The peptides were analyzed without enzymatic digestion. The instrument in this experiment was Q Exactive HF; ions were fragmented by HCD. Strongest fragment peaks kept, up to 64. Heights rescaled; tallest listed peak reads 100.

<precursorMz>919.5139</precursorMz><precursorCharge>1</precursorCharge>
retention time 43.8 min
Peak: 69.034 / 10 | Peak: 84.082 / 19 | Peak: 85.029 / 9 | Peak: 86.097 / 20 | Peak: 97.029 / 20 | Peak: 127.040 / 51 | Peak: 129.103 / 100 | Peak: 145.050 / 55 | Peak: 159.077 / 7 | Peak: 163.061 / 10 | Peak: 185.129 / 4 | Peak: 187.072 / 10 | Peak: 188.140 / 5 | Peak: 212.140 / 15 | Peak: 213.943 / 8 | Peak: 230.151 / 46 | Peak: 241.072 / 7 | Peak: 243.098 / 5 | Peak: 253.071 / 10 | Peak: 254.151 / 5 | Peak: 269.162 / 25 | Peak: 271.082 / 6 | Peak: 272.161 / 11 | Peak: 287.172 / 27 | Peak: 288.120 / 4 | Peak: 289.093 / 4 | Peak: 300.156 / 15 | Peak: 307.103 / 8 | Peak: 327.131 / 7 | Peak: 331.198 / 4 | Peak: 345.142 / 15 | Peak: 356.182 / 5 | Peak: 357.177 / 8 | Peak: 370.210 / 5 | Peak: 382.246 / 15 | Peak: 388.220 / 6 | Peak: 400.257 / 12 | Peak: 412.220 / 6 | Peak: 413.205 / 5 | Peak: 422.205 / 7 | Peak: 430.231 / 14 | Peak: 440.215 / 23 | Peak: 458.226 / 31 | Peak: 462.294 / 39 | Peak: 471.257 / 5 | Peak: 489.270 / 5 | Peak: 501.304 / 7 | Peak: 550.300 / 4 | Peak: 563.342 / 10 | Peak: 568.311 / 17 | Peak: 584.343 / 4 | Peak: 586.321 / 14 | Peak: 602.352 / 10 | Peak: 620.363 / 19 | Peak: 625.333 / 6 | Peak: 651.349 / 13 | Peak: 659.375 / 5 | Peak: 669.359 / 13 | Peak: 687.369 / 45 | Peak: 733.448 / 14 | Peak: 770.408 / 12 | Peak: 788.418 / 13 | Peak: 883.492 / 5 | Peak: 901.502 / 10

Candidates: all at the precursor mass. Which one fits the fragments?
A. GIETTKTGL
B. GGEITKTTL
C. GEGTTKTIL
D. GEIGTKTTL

Pick D, GEIGTKTTL.

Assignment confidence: almost certain, 99%
Peaks accounted for:
462.294  y4
563.342  y5
620.363  y6
733.448  y7
187.072  b2
300.156  b3
357.177  b4
458.226  b5
586.321  b6
687.369  b7
788.418  b8
602.352  y6-18
440.215  b5-18
568.311  b6-18
669.359  b7-18
770.408  b8-18
159.077  a2
272.161  a3
430.231  a5
659.375  a7
901.502  parent-18
269.162  internal GTK-18
287.172  internal GTK
331.198  internal TKT
388.220  internal GTKT
400.257  internal IGTK
84.082  imm(K-17)
86.097  imm(L/I)